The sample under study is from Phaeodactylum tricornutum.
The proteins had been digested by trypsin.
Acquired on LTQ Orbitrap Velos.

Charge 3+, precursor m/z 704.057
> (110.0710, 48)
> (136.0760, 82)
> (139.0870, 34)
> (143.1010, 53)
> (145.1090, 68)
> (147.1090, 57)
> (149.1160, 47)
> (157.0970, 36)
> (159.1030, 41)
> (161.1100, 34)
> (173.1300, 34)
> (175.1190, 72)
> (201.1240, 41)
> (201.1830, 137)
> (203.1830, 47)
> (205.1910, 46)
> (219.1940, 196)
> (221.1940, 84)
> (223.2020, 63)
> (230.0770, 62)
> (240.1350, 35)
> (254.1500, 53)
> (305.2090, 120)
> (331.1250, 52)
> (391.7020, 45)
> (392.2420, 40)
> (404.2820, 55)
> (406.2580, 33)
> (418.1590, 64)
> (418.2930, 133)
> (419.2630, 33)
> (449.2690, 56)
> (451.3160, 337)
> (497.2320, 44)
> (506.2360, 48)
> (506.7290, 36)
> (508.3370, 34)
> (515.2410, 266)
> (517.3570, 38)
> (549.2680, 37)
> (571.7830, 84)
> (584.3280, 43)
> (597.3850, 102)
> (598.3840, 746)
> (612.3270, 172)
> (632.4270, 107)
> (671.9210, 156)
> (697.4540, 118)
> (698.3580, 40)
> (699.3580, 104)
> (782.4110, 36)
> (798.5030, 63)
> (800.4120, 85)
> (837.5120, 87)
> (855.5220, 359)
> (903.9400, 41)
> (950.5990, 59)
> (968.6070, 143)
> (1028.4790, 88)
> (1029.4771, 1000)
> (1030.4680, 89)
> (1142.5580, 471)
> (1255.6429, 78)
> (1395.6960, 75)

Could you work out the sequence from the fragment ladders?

Precursor record: m/z 704.057 | charge 3+ | neutral mass 2109.149 Da.

y series, C-terminal end first, starting from the mass of water plus a proton (19.018):
y1 451.3160: +432.2982 = K(+304.21)
y2 598.3840: +147.0680 = F
y3 697.4540: +99.0700 = V
y4 798.5030: +101.0490 = T
y5 855.5220: +57.0190 = G
y6 968.6070: +113.0850 = L/I
From the final y ion to the whole peptide (MH+): 1141.55 = an unread stretch

b series, N-terminal end first, starting from the mass of a proton (1.007):
b1 392.2420: +391.2347 = S with the terminal +304.21
b2 449.2690: +57.0270 = G
b3 612.3270: +163.0580 = Y
b4 699.3580: +87.0310 = S
b5 800.4120: +101.0540 = T
b7 1029.4771: +229.0651 = a gap, perhaps D + N
b8 1142.5580: +113.0809 = L/I
b9 1255.6429: +113.0849 = L/I

Partial sequence: [iTRAQ8plex]-SGYST[229.0651 Da]LLGTVFK[iTRAQ8plex]. L is written for L/I.

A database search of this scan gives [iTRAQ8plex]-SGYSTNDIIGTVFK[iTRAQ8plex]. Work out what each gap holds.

Gap 229.0651 -> ND (229.070)
Total: 2109.157 Da calculated, 2109.149 Da from the precursor.

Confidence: 99%
Peak labels: 136.08 (Y immonium); 201.12 (internal-TV); 230.08 (internal-ND); 305.21 (intact tag); 331.13 (internal-TND); 392.24 (b1); 418.16 (internal-STND); 419.26 (y5-H2O(2+)); 449.27 (b2); 451.32 (y1); 584.33 (a3); 598.38 (y2); 612.33 (b3); 697.45 (y3); 699.36 (b4); 798.50 (y4); 800.41 (b5); 837.51 (y5-H2O); 855.52 (y5); 950.60 (y6-H2O); 968.61 (y6); 1029.48 (b7); 1142.56 (b8); 1255.64 (b9); 1395.70 (b11-H2O)